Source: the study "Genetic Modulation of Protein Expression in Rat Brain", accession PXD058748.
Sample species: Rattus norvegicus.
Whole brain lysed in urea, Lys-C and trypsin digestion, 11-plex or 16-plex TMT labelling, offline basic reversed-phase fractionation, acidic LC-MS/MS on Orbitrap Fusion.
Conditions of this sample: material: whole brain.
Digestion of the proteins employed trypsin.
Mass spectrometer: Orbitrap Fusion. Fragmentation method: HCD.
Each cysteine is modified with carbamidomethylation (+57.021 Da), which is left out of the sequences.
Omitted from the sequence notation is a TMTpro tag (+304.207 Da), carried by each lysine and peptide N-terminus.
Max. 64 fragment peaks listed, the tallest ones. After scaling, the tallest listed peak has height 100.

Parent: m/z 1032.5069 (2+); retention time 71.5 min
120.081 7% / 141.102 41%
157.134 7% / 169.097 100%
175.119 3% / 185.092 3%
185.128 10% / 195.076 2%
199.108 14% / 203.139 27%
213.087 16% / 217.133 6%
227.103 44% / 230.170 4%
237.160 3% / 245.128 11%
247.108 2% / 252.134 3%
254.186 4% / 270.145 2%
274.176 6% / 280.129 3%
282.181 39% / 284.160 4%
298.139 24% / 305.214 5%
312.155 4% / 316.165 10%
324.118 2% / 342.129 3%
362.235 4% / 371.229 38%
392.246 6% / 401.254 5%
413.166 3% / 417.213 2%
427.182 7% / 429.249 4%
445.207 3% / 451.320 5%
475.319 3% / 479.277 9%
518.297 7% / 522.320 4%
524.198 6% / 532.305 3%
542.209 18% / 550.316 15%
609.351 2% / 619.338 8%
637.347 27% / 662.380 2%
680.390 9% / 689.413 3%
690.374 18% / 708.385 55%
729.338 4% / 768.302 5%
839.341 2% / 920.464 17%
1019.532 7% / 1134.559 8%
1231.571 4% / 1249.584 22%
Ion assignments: 708.385 b5, 282.181 int. PAL, 371.229 y4, 637.347 b4, 203.139 y2, 298.139 int. PEA, 1249.584 b10, 690.374 b5-H2O, 542.209 int. PDVDD, 920.464 b7, 550.316 b3, 185.128 y2-H2O, 316.165 int. AFP, 479.277 b2, 680.390 a5, 1134.559 b9, 619.338 b4-H2O, 120.081 F immonium, 427.182 int. PDVD, 1019.532 b8, 518.297 y5, 392.246 b1, 274.176 y3, 305.214 whole tag, 429.249 int. FPAL, 312.155 int. PDV, 522.320 a3, 1231.571 b10-H2O, 342.129 int. DPE, 532.305 b3-H2O, 445.207 int. PEAF, 280.129 int. PEA-H2O, 413.166 int. DPEA, 609.351 a4, 324.118 int. DPE-H2O
Likeliest peptide: SSASAPDVDDPEAFPALA
Probability: 0.99
Chemical formula: C84[13C]7H139N19[15N]2O33; Backbone bonds with an ion: 13 of 17; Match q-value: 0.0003; Taxon: Rattus norvegicus; Stretches of unproven order: P6-D7, P11-A13, L17-A18